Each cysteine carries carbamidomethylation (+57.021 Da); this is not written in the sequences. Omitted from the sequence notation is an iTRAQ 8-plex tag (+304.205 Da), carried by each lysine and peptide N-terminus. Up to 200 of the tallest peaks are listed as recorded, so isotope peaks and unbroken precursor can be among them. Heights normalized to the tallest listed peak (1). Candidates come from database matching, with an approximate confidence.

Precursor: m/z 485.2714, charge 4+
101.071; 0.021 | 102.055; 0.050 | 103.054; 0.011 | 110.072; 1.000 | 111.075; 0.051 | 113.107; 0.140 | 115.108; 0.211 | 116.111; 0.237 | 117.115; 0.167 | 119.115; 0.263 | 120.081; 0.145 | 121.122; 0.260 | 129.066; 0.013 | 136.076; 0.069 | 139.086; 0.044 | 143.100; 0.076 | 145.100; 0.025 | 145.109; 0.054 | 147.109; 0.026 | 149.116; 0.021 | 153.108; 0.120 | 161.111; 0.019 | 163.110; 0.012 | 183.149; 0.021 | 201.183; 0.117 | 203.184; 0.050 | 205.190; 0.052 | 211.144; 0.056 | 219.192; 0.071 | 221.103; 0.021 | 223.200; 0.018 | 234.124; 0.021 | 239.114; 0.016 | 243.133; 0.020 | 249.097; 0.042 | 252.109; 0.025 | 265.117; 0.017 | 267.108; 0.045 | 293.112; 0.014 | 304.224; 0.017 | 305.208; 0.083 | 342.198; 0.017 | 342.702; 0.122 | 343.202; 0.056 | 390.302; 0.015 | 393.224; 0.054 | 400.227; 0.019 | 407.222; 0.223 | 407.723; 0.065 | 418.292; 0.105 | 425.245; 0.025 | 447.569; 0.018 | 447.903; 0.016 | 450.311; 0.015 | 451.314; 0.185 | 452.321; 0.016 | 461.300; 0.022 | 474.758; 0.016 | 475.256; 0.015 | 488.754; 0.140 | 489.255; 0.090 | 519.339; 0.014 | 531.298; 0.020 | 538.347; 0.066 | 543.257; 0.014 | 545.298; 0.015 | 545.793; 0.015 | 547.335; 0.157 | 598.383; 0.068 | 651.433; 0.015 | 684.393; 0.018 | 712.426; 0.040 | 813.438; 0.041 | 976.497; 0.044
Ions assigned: y1 451.314; y2 598.383; y3 712.426; y4 2+ 425.245; b1 418.292; b2 547.335; b3 684.393; b3 2+ 342.702; b4 813.438; b4 2+ 407.222; b5 976.497; b5 2+ 488.754; b6 2+ 545.298; b8 3+ 447.569; a1 390.302; a2 519.339; EH-CO internal 239.114; EH-H2O internal 249.097; HN internal 252.109; EY-CO internal 265.117; EH internal 267.108; EY internal 293.112; HEYI internal 543.257; immonium E 102.055; immonium H 110.072; immonium Y 136.076; reporter 113.107; reporter 115.108; reporter 116.111; reporter 117.115; reporter 119.115; reporter 121.122; immonium H iso1 111.075; b3 2+ iso1 343.202; b4 2+ iso1 407.723; b8 3+ iso1 447.903; y1 iso1 452.321; b5 2+ iso1 489.255
Possible identities:
1) LEHEYIHNFK (confidence 99%)
Mods: only the fixed ones; Monoisotopic mass: 1937.0621 Da; Precursor error: -2.9 ppm; Bond coverage: 9 of 9; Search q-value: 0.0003; Observed mass: 1937.056 Da; Residues whose order the peaks leave open: none

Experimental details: Cleaved with trypsin. The experiment used Q Exactive as its mass spectrometer.